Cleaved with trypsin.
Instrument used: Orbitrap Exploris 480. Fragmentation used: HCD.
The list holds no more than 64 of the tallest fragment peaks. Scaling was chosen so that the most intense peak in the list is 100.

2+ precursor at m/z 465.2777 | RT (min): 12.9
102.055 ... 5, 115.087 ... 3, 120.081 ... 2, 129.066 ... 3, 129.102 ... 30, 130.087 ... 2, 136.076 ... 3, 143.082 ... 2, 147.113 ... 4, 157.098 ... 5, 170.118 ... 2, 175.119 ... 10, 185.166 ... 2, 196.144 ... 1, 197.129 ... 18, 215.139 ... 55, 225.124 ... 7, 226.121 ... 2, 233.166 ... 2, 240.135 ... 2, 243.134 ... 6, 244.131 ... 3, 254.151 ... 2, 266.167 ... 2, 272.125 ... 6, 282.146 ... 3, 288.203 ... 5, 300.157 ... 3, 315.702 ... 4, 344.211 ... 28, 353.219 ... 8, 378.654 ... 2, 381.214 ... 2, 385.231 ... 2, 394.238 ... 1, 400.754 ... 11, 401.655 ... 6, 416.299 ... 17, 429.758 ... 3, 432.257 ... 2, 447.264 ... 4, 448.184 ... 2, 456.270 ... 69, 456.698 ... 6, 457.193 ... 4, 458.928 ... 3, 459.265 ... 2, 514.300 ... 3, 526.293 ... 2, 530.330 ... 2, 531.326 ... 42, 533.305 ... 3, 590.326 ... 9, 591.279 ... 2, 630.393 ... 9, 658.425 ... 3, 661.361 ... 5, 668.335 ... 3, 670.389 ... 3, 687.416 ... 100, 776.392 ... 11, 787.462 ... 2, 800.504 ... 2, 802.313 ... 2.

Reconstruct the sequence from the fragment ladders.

Precursor at m/z 465.2777 and 2+, hence neutral mass 928.541 Da.

y series, reading in from the C-terminus, initial value water plus a proton (19.018):
y1 175.119: +156.101 = R
y2 288.203: +113.084 = L/I
y3 416.299: +128.096 = K
y4 531.326: +115.027 = D
y5 630.393: +99.067 = V
y6 687.416: +57.023 = G
y7 800.504: +113.088 = L/I
Remaining mass between the last y ion and MH+: 129.04 = E

From the N-terminus, the b series, with one proton (1.007) as its origin:
b2 243.134: +242.127 = possibly E + L/I, or K + N (order not shown)
b3 300.157: +57.023 = G

This spectrum was matched to EIGVDKIR, which has a computed mass of 928.534 Da. Note that the steps do not separate L from I.

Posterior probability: 99%
Fragment ions: {"a1+": 102.055, "int(GV-CO)": 129.102, "int(GV)": 157.098, "y1+": 175.119, "a2+": 215.139, "b2-H2O+": 225.124, "b2+": 243.134, "int(DK)": 244.131, "y4++": 266.167, "int(GVD)": 272.125, "b3-H2O+": 282.146, "y2+": 288.203, "b3+": 300.157, "y5++": 315.702, "y6++": 344.211, "b4-H2O+": 381.214, "y7++": 400.754, "y3+": 416.299, "parent-H2O++": 456.270, "y4-NH3+": 514.300, "y4+": 531.326, "y5+": 630.393, "y6-NH3+": 670.389, "y6+": 687.416, "y7+": 800.504}